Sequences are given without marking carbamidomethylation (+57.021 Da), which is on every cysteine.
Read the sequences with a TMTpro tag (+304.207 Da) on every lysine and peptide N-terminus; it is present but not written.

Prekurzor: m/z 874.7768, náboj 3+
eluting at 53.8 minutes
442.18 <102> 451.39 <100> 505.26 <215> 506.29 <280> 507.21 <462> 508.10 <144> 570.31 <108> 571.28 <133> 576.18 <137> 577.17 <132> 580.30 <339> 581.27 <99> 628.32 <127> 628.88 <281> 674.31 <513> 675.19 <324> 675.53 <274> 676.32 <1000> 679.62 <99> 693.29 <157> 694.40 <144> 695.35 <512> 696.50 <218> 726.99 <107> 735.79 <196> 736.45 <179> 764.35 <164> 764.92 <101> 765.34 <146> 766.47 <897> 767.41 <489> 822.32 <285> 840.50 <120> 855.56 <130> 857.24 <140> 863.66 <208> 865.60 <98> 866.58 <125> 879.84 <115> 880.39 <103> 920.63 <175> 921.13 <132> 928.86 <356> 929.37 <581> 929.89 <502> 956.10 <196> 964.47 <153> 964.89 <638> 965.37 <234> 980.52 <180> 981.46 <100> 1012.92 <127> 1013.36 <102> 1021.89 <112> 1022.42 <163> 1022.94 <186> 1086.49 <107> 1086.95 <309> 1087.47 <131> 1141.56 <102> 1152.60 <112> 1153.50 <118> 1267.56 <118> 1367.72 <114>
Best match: HQLTELNDTNGDDVADEK
Confidence: 99%
Modifications: only the fixed ones; Elemental formula: C97[13C]14H178N26[15N]4O42; Theoretical neutral mass: 2621.3066 Da; Mass error: +0.8 ppm; Cleavages seen: 12 of 17; Protein match: Putative large multi-functional protein (KY5_0679, A0A291Q2I4); Position in protein: 296-313; Order not shown by the fragments: L3-E5, L6-D8, T9-N10
Peaks accounted for: 442.18 (b1+) | 451.39 (y1+) | 570.31 (b2+) | 580.30 (y2+) | 581.27 (y2+ 13C) | 628.32 (b8++) | 695.35 (y3+) | 696.50 (y3+ 13C) | 726.99 (b10-H2O++) | 735.79 (b10++) | 764.35 (b11++) | 766.47 (y4+) | 767.41 (y4+ 13C) | 822.32 (b12++) | 855.56 (y13++) | 865.60 (y5+) | 879.84 (b13++) | 929.37 (b14++) | 964.89 (b15++) | 980.52 (y6+) | 981.46 (y6+ 13C) | 1022.42 (b16++) | 1086.95 (b17++) | 1152.60 (y8+) | 1367.72 (y10+)

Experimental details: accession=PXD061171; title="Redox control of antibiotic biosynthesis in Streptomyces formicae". The sample was prepared from Streptomyces formicae. Experimental condition: material: whole-cell biomass; medium: SFM agar; time: 5 days growth. Cleavage enzyme: trypsin. Instrument and fragmentation method: Orbitrap Eclipse, CID. Fragment tolerance: 0.5 m/z.